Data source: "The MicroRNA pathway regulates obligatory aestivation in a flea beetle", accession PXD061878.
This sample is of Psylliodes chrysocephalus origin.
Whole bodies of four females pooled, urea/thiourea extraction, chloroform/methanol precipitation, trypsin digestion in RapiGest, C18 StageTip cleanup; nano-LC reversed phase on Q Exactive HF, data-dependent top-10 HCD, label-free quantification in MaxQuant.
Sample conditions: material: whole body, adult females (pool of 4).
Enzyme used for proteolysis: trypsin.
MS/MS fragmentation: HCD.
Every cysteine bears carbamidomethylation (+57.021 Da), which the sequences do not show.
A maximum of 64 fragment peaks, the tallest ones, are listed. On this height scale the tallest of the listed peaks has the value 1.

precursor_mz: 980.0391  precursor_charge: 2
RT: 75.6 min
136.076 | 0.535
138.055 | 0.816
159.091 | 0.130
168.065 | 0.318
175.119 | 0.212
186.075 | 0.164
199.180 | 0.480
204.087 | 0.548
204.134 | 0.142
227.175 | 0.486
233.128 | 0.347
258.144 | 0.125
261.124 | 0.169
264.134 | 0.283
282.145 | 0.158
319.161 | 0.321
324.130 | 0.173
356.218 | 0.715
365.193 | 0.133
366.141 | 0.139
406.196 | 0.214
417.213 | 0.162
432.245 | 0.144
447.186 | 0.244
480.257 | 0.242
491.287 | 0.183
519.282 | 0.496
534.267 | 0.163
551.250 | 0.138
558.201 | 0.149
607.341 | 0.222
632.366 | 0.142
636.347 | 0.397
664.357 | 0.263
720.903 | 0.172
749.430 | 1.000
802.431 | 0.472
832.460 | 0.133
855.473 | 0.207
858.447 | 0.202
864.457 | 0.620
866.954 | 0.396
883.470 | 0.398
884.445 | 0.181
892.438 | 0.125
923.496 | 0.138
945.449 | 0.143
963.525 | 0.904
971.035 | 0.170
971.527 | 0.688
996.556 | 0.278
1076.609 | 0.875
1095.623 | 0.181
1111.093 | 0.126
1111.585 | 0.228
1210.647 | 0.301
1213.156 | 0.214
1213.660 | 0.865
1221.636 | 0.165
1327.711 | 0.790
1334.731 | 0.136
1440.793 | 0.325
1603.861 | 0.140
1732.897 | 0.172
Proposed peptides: {"IIEYLNHLVDLGVTGFR": 0.99}
Modified residues: none
Chemical formula: C91H143N23O25
Bonds covered: 13 of 16
From protein: alpha-amylase (PSYICH_LOCUS12568, A0A9P0GK33)
Measured neutral mass: 1958.064 Da
Peak assignments:
- y_1, 175.119
- y_4, 480.257
- y_6, 636.347
- y_7, 749.430
- y_8, 864.457
- y_9, 963.525
- y_10, 1076.609
- y_11, 1213.660
- y_11^2, 607.341
- y_12, 1327.711
- y_12^2, 664.357
- y_13, 1440.793
- y_13^2, 720.903
- y_14, 1603.861
- y_14^2, 802.431
- y_15, 1732.897
- y_15^2, 866.954
- y_16^2, 923.496
- b_2, 227.175
- b_3, 356.218
- b_4, 519.282
- b_5, 632.366
- b_7, 883.470
- b_8, 996.556
- b_9, 1095.623
- b_10, 1210.647
- y_15-NH3^2, 858.447
- a_2, 199.180
- a_4, 491.287
- a_7, 855.473
- prec-H2O^2, 971.035
- prec-NH3^2, 971.527
- int(GVT), 258.144
- int(LNH), 365.193
- int(IEY), 406.196
- imm Y, 136.076